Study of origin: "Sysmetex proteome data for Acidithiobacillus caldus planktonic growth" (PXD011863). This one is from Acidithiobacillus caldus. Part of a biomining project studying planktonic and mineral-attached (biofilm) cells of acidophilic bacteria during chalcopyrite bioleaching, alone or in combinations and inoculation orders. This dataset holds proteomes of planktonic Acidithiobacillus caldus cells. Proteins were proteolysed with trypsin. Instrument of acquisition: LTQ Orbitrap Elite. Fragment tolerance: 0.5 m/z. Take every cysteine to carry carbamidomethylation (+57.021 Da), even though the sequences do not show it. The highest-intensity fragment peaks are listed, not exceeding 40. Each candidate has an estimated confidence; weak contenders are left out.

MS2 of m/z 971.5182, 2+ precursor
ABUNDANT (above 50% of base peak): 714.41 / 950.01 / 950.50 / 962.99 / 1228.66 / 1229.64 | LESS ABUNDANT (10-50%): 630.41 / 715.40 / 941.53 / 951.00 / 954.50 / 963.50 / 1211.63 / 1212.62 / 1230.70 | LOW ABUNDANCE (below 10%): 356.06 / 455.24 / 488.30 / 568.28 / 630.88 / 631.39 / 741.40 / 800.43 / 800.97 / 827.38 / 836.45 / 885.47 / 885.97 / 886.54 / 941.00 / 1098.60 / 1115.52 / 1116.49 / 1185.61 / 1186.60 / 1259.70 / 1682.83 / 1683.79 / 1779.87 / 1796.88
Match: (carb)-EVAPQDRYLIPEEVLK
Certainty: high
PTMs: carbamylation on the N-terminus | Theoretical neutral mass: 1941.0207 Da | Error: +0.6 ppm | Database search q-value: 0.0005 | Source protein: Uncharacterized protein (BAE27_00950, A0A1E7YQX4) | Location: 65-80 | Species: Acidithiobacillus caldus | Measured neutral mass: 1941.022 Da | Stretches of unproven order: P4-Q5, R7-L9, P11-E12, E13-V14, L15-K16
Fragment ions:
| m/z | ion |
|---|---|
| 488.30 | y4 |
| 568.28 | b5 |
| 630.41 | y10++ |
| 714.41 | y6 |
| 715.40 | y6 iso1 |
| 800.43 | y13++ |
| 836.45 | y14++ |
| 885.47 | y15++ |
| 962.99 | precursor-H2O++ |
| 963.50 | precursor-NH3++ |
| 1098.60 | b9-NH3 |
| 1115.52 | b9 |
| 1116.49 | b9 iso1 |
| 1211.63 | b10-NH3 |
| 1212.62 | b10-NH3 iso1 |
| 1228.66 | b10 |
| 1229.64 | b10 iso1 |
| 1259.70 | y10 |
| 1682.83 | b14 |